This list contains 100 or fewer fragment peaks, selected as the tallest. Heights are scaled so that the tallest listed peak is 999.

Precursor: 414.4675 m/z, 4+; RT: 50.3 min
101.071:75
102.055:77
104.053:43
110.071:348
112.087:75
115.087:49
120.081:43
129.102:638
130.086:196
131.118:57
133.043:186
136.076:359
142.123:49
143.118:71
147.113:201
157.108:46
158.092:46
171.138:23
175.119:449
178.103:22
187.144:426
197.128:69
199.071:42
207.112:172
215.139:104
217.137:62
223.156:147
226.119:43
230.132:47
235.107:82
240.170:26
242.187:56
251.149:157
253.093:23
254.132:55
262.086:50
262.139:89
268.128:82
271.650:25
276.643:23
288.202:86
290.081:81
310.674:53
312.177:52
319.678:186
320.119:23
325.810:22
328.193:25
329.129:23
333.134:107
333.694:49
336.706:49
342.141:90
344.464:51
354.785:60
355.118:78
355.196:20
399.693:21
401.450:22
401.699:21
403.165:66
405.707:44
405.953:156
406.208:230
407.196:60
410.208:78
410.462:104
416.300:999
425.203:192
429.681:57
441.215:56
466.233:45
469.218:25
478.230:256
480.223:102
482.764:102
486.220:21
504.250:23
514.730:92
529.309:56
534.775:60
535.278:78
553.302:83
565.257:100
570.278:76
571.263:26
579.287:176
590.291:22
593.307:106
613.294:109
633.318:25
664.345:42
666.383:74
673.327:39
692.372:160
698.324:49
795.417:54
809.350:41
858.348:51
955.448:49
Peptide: KKDSQIC(cam)ELKYDK, almost certain, 99%
PTMs: carbamidomethylation on C7
Error: +0.8 ppm
Protein: Mesencephalic astrocyte-derived neurotrophic factor (MANF, P55145)
Location: 111-123
Species: Homo sapiens
Observed mass: 1653.841 Da
Annotation:
- imm Q, 101.071
- imm E, 102.055
- b2++, 129.102
- y1-NH3+, 130.086
- imm C(cam), 133.043
- imm Y, 136.076
- y1+, 147.113
- b3-NH3++, 178.103
- b4++, 230.132
- b2-NH3+, 240.170
- y2+, 262.139
- y5++, 333.694
- b3-NH3+, 355.196
- int(IC(cam)E), 403.165
- y3-H2O+, 407.196
- parent-NH3++++, 410.208
- parent-NH3++++ M+1, 410.462
- y3+, 425.203
- y7++, 478.230
- y8++, 534.775
- y8++ M+1, 535.278
- y4+, 553.302
- y9-NH3++, 590.291
- y10-H2O++, 633.318
- y5+, 666.383
- y6+, 795.417
- y7+, 955.448

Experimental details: Sample origin: Homo sapiens. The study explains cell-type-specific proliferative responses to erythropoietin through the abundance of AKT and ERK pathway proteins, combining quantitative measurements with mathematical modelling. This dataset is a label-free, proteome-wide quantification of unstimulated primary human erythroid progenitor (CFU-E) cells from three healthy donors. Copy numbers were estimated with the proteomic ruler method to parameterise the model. Protease used: trypsin. Fragmentation was carried out by HCD.